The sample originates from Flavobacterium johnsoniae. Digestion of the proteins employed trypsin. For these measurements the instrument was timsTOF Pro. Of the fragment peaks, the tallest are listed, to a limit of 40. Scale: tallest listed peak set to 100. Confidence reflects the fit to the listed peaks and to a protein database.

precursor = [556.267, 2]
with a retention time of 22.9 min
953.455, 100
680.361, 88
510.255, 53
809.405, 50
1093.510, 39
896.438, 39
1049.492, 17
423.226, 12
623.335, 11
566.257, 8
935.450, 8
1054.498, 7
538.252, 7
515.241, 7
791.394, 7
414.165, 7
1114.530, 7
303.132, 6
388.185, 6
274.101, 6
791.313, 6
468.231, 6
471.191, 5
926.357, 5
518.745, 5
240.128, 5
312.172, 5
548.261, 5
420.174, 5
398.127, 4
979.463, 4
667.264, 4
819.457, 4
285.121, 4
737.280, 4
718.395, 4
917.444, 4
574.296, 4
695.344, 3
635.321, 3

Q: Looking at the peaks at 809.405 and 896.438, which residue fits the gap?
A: A gap of 87.033 fits serine (S), residue mass 87.032.

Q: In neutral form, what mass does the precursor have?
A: The calculation (m/z − 1.00728) × 2 returns 1110.519 Da.

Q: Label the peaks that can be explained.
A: 423.226 = y3; 510.255 = y4; 623.335 = y5; 312.172 = y5^2+; 680.361 = y6; 809.405 = y7; 896.438 = y8; 953.455 = y9; 1054.498 = y10; 303.132 = b4; 791.394 = y7-H2O; 935.450 = y9-H2O; 468.231 = y9-H2O^2+; 518.745 = y10-H2O^2+; 285.121 = b4-H2O; 414.165 = b5-H2O; 471.191 = b6-H2O; 274.101 = internal GSE

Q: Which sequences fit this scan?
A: GTGSEGLSFEK (confident, 99%)

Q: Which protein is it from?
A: ABC transporter substrate-binding protein (BKM63_01795, A0A1J7BZB3), residues 278 to 288; it is shared, with other genes numbering 1.

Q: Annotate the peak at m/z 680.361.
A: The peak at m/z 680.361 is assigned to y6, which represents the last 6 residues (GLSFEK), charge 1+.

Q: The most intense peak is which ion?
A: What appears at m/z 953.455 is y9, namely the last 9 residues (GSEGLSFEK), charge 1+.

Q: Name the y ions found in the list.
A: y3, y4, y5, y6, y7, y8, y9 and y10.